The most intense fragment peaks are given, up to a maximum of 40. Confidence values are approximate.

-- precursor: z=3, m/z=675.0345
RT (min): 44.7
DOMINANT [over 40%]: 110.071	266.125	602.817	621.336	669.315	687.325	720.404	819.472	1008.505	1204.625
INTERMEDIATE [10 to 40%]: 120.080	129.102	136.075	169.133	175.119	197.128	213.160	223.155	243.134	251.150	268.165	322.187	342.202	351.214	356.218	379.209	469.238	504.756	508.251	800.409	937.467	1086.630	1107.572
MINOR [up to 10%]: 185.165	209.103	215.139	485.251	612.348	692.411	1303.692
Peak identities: {"y1 +R": 175.119, "y2 +F": 322.187, "y3 +Y": 485.251, "y4 +W[+15.9949]": 687.325, "y5 +I": 800.409, "y6 +H": 937.467, "y6(2+)": 469.238, "y7 +A": 1008.505, "y7(2+)": 504.756, "y8 +V": 1107.572, "y9 +P": 1204.625, "y9(2+)": 602.817, "y10 +V": 1303.692, "b3 +AGH": 266.125, "b4 +I": 379.209, "b5 +E": 508.251, "b6 +L": 621.336, "b7 +V": 720.404, "b8 +V": 819.472, "b11 +PVA": 1086.630, "b12(2+) +H": 612.348, "y4-H2O": 669.315, "a4": 351.214, "a7": 692.411, "int(VP-CO)": 169.133, "int(LV-CO)": 185.165, "int(VP)": 197.128, "int(AH)": 209.103, "int(LV)": 213.160, "int(IE-CO)": 215.139, "int(HI-CO)": 223.155, "int(IE)": 243.134, "int(HI)": 251.150, "int(PVA)": 268.165, "int(ELV)": 342.202, "int(IEL)": 356.218, "immonium H": 110.071, "immonium F": 120.080, "immonium Y": 136.075}
Interpretation: AGHIELVVPVAHIW[+15.9949]YFR 90%
PTMs: oxidation on W14
Elemental formula: C98H143N25O22
Calculated monoisotopic mass: 2022.0840 Da
Precursor mass error: -1.1 ppm
Protein: DNA-directed RNA polymerase subunit beta' (rpoC, A0A2G9IHY2)
Organism: Prevotella intermedia

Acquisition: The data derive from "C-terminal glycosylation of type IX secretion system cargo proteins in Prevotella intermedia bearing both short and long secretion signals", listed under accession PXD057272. The origin of the sample is Prevotella intermedia ATCC 25611 = DSM 20706. The sample: strain: ATCC 25611; medium: brain-heart infusion and tryptic soy broth with hemin, vitamin K and cysteine; time: 24 h growth. Peptides were generated by digestion with trypsin. Spectrometer: Orbitrap Fusion Lumos.